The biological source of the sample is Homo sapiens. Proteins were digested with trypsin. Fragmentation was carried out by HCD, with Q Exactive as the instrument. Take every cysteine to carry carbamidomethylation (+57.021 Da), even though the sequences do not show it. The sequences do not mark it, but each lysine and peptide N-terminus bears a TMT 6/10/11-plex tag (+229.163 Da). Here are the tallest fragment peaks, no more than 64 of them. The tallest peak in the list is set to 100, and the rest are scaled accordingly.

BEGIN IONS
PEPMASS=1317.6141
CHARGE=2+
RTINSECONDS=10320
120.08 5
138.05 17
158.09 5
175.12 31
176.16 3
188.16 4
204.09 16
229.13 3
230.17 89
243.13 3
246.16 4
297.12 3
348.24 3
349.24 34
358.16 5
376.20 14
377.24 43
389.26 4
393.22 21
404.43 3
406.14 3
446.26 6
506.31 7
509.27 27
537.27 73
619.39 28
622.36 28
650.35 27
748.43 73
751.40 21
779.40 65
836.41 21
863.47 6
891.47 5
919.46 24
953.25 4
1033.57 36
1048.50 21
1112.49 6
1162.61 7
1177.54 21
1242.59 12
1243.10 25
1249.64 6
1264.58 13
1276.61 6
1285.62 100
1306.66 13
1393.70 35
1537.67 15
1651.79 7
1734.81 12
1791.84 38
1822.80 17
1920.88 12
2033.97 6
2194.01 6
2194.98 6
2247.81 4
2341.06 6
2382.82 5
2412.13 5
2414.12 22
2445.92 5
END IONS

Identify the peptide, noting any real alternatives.
* FCLEGM[Oxidation]EESGSEGLDELIFAR, very high

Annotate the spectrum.
y1: 175.12
y2: 246.16
y3: 393.22
y4: 506.31
y5: 619.39
y6: 748.43
y7: 863.47
y9: 1033.57
y10: 1162.61
y11: 1249.64
y12: 1306.66
y13: 1393.70
y15: 1651.79
b1: 377.24
b2: 537.27
b3: 650.35
b4: 779.40
b5: 836.41
b7: 1112.49
y1-NH3: 158.09
y2-NH3: 229.13
y3-NH3: 376.20
y16-CH4SO: 1734.81
y17-CH4SO: 1791.84
y18-CH4SO: 1920.88
y19-CH4SO: 2033.97
y20-CH4SO: 2194.01
b6-CH4SO: 919.46
b7-CH4SO: 1048.50
b8-CH4SO: 1177.54
b9-CH4SO: 1264.58
b12-CH4SO: 1537.67
b15-CH4SO: 1822.80
a1: 349.24
a2: 509.27
a3: 622.36
a4: 751.40
precursor-CH4SO++: 1285.62
int(LE): 243.13
int(LDE): 358.16
imm F: 120.08
cleaved tag: 230.17

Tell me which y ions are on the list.
y1, y2, y3, y4, y5, y6, y7, y9, y10, y11, y12, y13 and y15.

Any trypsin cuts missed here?
None present.